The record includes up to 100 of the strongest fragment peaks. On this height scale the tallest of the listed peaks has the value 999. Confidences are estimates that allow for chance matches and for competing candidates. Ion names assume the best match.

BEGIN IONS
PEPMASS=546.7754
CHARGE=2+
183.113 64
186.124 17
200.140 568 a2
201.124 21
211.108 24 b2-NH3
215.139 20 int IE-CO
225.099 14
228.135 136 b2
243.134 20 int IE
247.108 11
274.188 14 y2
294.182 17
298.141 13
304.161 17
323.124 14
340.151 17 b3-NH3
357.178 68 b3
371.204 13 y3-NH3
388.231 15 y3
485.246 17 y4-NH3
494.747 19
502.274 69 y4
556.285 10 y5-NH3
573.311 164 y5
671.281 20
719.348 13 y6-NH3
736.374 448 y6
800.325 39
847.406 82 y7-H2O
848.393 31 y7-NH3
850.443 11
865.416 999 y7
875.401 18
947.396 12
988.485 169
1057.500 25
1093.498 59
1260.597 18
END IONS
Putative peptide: NIEYANNVR
Confidence: firm
Next best: none in contention
Modifications: none
Molecular formula: C46H73N15O16
Monoisotopic mass: 1091.5360 Da
Precursor mass error: +0.3 ppm
Matched intensity: 82%
Backbone bonds with an ion: 6 of 8
From protein: EH domain-containing and endocytosis protein 1 (EDE1, P34216)
Precursor neutral mass: 1091.536 Da
Order taken from the database: N1-I2, V8-R9

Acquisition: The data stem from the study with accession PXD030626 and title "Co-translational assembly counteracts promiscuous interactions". Organism: Saccharomyces cerevisiae. Experimental condition: material: affinity pull-down eluate. Proteins were proteolysed with trypsin. The mass spectrometer was Orbitrap Fusion Lumos. Fragments with a clear isotope pattern were recalculated as singly charged ions.